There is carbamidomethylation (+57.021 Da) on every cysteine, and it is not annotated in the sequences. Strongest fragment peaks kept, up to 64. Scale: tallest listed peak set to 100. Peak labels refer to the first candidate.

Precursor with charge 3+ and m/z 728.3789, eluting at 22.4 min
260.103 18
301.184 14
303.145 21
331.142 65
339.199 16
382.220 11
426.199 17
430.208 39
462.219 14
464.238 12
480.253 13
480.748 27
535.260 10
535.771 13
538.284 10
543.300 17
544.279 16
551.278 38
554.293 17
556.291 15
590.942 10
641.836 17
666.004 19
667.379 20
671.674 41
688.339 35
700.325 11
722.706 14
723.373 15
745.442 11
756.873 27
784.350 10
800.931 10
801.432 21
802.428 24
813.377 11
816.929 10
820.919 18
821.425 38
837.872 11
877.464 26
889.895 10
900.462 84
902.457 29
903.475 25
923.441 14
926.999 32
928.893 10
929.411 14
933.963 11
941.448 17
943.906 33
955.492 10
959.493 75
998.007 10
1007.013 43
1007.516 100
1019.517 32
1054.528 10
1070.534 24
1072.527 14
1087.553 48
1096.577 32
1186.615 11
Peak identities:
551.278 y4
688.339 y5 +H
801.432 y6 +I
902.457 y7 +T
959.493 y8 +G
480.253 y8++
1087.553 y9 +Q
544.279 y9++
1186.615 y10 +V
756.873 y14++
820.919 y15++ +K
877.464 y16++ +L
926.999 y17++ +V
1007.013 y18++ +C
671.674 y18+++
331.142 b3 +AVC
430.208 b4 +V
543.300 b5 +L
900.462 b9
1096.577 b11 +PV
816.929 b16++
1070.534 y9-NH3
535.771 y9-NH3++
998.007 y18-H2O++
303.145 a3
722.706 p-NH3+++
260.103 internal VC
1007.516 y18++ M+1
Peptide: AVCVLKGDGPVQGTIHFEQK 99%
Modifications: only the fixed ones; Precursor mass error: -2.6 ppm; Source protein: Superoxide dismutase [Cu-Zn] (Sod1, P08228); Location: 5-24; Species: Mus musculus

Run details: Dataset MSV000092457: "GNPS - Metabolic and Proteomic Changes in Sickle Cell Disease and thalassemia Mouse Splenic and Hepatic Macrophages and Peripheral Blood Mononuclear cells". The analysed material came from Mus musculus. Peptides were produced with trypsin as the protease. Instrument for these spectra: timsTOF Pro 2.